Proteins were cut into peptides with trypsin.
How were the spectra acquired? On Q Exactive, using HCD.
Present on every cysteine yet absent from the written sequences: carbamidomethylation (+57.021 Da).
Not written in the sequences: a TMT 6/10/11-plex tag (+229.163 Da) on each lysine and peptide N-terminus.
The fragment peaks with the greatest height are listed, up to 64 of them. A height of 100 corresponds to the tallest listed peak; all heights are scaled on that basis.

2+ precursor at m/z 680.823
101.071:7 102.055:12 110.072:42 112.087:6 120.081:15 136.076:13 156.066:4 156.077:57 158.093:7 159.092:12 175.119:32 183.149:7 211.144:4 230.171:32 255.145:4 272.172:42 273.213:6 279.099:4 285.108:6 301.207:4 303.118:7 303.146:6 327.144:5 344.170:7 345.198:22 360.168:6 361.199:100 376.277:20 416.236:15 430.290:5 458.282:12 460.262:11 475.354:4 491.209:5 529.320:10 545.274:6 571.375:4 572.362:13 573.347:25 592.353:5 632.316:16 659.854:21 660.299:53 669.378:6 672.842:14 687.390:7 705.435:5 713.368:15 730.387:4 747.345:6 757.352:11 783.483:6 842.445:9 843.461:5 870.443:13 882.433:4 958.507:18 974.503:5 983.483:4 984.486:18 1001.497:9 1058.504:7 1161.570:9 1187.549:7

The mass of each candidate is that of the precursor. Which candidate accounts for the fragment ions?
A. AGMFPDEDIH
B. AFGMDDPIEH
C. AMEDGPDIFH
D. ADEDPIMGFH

D fits best.

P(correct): 0.99
Explained peaks: imm(E) (102.055); imm(H) (110.072); imm(F) (120.081); y1 (156.077); cleaved tag (230.171); a1 (273.213); b1 (301.207); y2 (303.146); y3 (360.168); b2 (416.236); y4 (491.209); b3 (545.274); b4 (660.299); b5 (757.352); a6 (842.445); b6 (870.443); b7-H2O (983.483); b8 (1058.504)